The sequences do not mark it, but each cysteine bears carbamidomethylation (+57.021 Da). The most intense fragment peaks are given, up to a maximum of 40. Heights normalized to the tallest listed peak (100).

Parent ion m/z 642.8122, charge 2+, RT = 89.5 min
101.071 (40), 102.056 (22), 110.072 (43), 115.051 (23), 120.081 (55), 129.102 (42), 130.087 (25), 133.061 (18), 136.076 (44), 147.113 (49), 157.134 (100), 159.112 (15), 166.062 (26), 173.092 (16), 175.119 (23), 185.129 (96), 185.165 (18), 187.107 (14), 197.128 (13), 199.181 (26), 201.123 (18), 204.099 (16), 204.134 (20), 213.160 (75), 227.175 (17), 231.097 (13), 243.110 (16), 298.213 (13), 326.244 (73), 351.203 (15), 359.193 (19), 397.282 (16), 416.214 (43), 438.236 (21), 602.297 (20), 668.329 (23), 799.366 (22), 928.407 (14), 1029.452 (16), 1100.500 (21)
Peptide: ALATEMTESFGK (99%)
PTMs: none | Precursor error: +2.4 ppm | Bonds covered: 9 of 11 | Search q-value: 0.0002 | Species: Caenorhabditis elegans | Observed mass: 1283.610 Da | Residues whose order the peaks leave open: A1-L2, T7-E8
Ion assignments:
102.06,imm(E)
120.08,imm(F)
129.10,y1-H2O
130.09,y1-NH3
147.11,y1
157.13,a2
173.09,int(AT)
185.13,b2
187.11,y2-NH3
204.13,y2
231.10,int(TE)
351.20,y3
438.24,y4
668.33,y6
799.37,y7
928.41,y8
1029.45,y9
1100.50,y10

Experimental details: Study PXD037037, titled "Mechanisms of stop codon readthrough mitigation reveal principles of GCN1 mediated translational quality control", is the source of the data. Organisms in this study: Caenorhabditis elegans and Homo sapiens. The protease here was trypsin. Spectra were recorded on Q Exactive HF using HCD fragmentation.